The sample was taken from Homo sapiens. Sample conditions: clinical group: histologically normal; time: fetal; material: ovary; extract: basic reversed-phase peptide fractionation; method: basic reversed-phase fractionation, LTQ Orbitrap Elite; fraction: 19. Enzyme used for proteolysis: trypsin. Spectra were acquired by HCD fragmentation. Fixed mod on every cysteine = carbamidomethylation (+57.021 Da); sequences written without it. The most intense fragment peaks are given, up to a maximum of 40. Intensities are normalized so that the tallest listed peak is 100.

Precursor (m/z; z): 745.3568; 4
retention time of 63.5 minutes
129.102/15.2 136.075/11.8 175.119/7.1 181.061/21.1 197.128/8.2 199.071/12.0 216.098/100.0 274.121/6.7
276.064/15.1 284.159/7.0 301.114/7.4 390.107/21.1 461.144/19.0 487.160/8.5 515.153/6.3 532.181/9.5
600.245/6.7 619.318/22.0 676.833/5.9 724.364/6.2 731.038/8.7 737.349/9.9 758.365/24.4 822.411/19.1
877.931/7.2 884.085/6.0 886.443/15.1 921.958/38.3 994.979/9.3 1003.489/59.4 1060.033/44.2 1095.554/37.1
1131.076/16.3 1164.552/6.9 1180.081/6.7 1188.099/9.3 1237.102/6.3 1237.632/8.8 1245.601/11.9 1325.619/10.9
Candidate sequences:
#1 SQICDNAALYAQKYDEEFQRYLPR: near certain
Mods: only the fixed ones
Molecular formula: C131H196N36O42S
Calculated monoisotopic mass: 2977.4029 Da
Precursor error: -1.6 ppm
Share of listed intensity explained: 82%
Protein: Exportin-2 (CSE1L, P55060)
Residues: 269-292
Measured neutral mass: 2977.398 Da
Peak identities: 175.119 -> y1; 1237.632 -> y9; 619.318 -> y9^2; 676.833 -> y10^2; 758.365 -> y11^2; 822.411 -> y12^2; 886.443 -> y13^2; 921.958 -> y14^2; 1003.489 -> y15^2; 1060.033 -> y16^2; 1095.554 -> y17^2; 1131.076 -> y18^2; 1188.099 -> y19^2; 1245.601 -> y20^2; 1325.619 -> y21^2; 884.085 -> y21^3; 216.098 -> b2; 877.931 -> y13-NH3^2; 994.979 -> y15-NH3^2; 1237.102 -> y20-NH3^2; 199.071 -> b2-NH3; 274.121 -> int IC; 276.064 -> int CD; 301.114 -> int DNA; 390.107 -> int CDN; 461.144 -> int CDNA; 136.075 -> imm Y